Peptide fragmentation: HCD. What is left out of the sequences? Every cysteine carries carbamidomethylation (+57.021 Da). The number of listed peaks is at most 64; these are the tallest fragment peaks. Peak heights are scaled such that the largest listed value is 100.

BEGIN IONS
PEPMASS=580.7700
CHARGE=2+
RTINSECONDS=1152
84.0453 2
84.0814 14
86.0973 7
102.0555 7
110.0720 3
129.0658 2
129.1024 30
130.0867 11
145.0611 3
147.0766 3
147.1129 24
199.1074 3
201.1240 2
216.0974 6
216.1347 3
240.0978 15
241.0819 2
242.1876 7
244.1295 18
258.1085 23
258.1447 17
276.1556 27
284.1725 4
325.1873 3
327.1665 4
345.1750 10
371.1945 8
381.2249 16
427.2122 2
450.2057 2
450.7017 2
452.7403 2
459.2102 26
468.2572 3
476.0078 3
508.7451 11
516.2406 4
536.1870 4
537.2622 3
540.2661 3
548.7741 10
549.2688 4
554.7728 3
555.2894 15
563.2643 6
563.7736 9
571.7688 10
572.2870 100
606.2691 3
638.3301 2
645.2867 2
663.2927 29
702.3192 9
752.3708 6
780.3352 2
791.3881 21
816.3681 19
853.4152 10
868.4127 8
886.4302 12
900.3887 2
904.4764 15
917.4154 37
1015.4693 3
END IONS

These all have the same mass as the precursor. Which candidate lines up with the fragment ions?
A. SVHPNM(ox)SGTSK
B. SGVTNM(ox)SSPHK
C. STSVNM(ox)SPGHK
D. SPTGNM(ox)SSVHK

(B)

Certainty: 0.90
Labelled peaks:
m/z 84.0814: Imm-K-NH3
m/z 110.0720: Imm-H
m/z 129.1024: y(1)-H2O
m/z 130.0867: y(1)-NH3
m/z 145.0611: b(2)
m/z 147.1129: y(1)
m/z 216.1347: a(3)
m/z 244.1295: b(3)
m/z 258.1447: internal-GVT
m/z 284.1725: y(2)
m/z 327.1665: b(4)-H2O
m/z 345.1750: b(4)
m/z 381.2249: y(3)
m/z 427.2122: y(8)-CH4SO²⁺
m/z 450.2057: y(8)-H2O²⁺
m/z 450.7017: y(8)-NH3²⁺
m/z 459.2102: y(8)²⁺
m/z 468.2572: y(4)
m/z 508.7451: y(9)²⁺
m/z 537.2622: y(10)²⁺
m/z 548.7741: precursor-CH4SO²⁺
m/z 555.2894: y(5)
m/z 571.7688: precursor-H2O²⁺
m/z 638.3301: y(6)-CH4SO
m/z 702.3192: y(6)
m/z 752.3708: y(7)-CH4SO
m/z 816.3681: y(7)
m/z 853.4152: y(8)-CH4SO
m/z 900.3887: y(8)-NH3
m/z 917.4154: y(8)